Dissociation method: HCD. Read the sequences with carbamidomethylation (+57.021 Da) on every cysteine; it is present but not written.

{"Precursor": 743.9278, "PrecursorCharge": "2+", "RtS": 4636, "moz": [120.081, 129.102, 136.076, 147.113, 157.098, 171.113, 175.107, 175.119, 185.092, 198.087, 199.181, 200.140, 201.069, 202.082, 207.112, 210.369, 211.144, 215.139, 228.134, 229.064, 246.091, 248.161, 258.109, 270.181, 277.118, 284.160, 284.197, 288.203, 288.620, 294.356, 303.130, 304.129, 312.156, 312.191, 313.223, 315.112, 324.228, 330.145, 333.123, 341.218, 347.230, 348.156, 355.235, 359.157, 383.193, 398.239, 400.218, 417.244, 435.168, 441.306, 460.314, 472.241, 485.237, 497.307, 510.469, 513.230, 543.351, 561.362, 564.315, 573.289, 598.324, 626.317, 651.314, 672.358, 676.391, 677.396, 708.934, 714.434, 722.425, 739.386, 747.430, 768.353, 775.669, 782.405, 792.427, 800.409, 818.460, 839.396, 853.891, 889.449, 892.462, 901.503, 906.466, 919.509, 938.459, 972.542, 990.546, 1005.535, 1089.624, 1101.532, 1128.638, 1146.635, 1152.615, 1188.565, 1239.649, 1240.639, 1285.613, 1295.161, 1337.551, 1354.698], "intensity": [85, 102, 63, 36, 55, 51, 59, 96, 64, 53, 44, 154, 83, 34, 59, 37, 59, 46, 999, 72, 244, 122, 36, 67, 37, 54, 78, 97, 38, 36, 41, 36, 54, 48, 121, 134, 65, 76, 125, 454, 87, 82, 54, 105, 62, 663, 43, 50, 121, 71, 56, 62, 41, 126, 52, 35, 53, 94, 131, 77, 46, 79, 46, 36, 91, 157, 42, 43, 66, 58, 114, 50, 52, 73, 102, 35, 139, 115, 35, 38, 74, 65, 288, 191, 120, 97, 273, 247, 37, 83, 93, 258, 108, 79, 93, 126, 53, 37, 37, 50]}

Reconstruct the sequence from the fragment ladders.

A neutral mass of 1485.841 Da follows from the precursor at m/z 743.9278 with charge 2+.

y ions: C-terminus first, starting mass water plus a proton (19.018):
y1 147.113: +128.095 = K
y2 248.161: +101.048 = T
y3 347.230: +99.069 = V
y4 460.314: +113.084 = L/I
y5 561.362: +101.048 = T
y6 676.391: +115.029 = D
y7 747.430: +71.039 = A
y8 818.460: +71.030 = A
y9 919.509: +101.049 = T
y10 990.546: +71.037 = A
y11 1089.624: +99.078 = V
y12 1146.635: +57.011 = G
The last y ion falls 340.21 short of MH+, which corresponds to residues left unassigned

Reading the b ions from the N-terminus, with a proton (1.007) as the start:
b2 228.134: +227.127 = a gap that may be A + R, or L/I + N, or Q + V (this step gives no order)
b3 341.218: +113.084 = L/I
b4 398.239: +57.021 = G
b5 497.307: +99.068 = V

From these steps alone: <227.127>LGVATAADTLVTK. Leu and Ile weigh the same, so both are written L.

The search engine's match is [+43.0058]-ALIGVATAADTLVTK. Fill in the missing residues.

- [+43.0058]-AL: calculated 227.127, observed 227.127
The whole peptide comes to 1485.840 Da, against 1485.841 measured.

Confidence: 99%
Ion assignments: 129.102 = y1-H2O, 147.113 = y1, 157.098 = internal GV, 171.113 = internal IG, 200.140 = a2, 215.139 = internal TL, 228.134 = b2, 248.161 = y2, 258.109 = internal AAD, 270.181 = internal IGV, 284.197 = internal LIG, 313.223 = a3, 341.218 = b3, 347.230 = y3, 359.157 = internal TAAD, 398.239 = b4, 460.314 = y4, 497.307 = b5, 543.351 = y5-H2O, 561.362 = y5, 676.391 = y6, 722.425 = b8-H2O, 747.430 = y7, 818.460 = y8, 901.503 = y9-H2O, 919.509 = y9, 972.542 = y10-H2O, 990.546 = y10, 1089.624 = y11, 1128.638 = y12-H2O, 1146.635 = y12